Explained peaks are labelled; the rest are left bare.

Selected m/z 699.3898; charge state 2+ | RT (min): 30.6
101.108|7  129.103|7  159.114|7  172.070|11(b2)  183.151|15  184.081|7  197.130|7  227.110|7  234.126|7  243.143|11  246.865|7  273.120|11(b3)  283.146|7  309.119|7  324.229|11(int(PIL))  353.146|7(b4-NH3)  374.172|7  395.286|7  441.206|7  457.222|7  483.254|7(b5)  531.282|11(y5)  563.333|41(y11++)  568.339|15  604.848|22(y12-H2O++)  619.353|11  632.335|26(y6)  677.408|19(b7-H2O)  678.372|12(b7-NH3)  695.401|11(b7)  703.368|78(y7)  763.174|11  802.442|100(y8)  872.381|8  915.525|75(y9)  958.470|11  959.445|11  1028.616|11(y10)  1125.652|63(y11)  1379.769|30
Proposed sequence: GNTPILVATDVAAR (99%)
PTMs: none; Elemental formula: C60H104N18O20; Calculated mass: 1396.7674 Da; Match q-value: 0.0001; Order taken from the database: G1-N2, D10-R14

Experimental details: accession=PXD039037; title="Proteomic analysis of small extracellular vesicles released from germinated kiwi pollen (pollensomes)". The origin of the sample is Actinidia chinensis. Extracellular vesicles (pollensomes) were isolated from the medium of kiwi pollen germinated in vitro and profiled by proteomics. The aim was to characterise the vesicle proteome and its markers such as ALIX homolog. Sample conditions: material: extracellular vesicles from pollen; treatment: germinated pollen; medium: germination medium (10% sucrose, boric acid, calcium nitrate). Proteins were digested with trypsin. The spectra were recorded on TripleTOF 6600.